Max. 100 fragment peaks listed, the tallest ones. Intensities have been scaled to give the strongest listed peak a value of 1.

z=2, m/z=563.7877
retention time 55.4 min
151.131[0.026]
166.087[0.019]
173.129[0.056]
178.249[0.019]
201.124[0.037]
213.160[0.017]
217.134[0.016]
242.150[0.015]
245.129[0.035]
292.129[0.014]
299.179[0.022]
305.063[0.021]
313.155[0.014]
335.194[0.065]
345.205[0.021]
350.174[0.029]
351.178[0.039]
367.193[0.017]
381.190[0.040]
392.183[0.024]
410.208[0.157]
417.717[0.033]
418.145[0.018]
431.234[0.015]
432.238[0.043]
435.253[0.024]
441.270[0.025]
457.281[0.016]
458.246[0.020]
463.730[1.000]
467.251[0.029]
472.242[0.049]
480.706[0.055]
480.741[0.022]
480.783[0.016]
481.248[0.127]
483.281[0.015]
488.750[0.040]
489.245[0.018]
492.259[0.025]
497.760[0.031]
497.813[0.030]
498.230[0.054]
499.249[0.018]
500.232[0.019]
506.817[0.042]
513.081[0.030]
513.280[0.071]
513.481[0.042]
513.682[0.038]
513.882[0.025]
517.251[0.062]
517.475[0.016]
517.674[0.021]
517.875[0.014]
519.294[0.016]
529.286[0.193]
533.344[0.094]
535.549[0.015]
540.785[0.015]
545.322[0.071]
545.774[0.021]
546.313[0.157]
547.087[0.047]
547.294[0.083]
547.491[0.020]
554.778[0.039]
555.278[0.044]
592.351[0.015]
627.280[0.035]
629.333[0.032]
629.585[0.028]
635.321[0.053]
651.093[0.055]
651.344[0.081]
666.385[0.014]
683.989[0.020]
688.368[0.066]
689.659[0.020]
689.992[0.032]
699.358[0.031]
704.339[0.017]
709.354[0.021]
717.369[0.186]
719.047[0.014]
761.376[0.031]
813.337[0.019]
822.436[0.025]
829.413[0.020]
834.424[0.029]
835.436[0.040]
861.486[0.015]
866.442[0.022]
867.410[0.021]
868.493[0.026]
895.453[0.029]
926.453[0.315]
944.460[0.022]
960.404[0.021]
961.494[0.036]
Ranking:
1) SLPGHPQPFF: very high
Modifications: none
Molecular formula: C55H75N13O13
Theoretical neutral mass: 1125.5607 Da
Precursor error: +0.1 ppm
Intensity explained: 46%
Bonds covered: 5 of 9
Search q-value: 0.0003
Order taken from the database: S1-L2, P3-H5, P6-Q7
Ions assigned: y1 166.087; a2 173.129; b2 201.124; PF-CO internal 217.134; PF internal 245.129; y2 313.155; y3 410.208; y8++ 463.730; b9-H2O++ 472.242; b9++ 481.248; b5 492.259; PGHPQ internal 517.251; parent-NH3++ 555.278; y5 635.321; b7-H2O 699.358; b7 717.369; y8 926.453; b9-NH3 944.460; b9 961.494

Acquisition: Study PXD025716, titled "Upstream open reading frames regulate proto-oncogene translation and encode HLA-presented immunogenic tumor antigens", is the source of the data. Origin (species): Homo sapiens. Sample conditions: material: CD34-enriched hematopoietic progenitor cells from mobilized blood; clinical group: benign (no hematological malignancy); extract: HLA class I peptides (W6/32 immunoaffinity); method: nano-LC-MS/MS, Orbitrap Fusion Lumos, CID, positive. No enzymatic digestion preceded the measurement of these peptides. Fragment ions were generated by CID.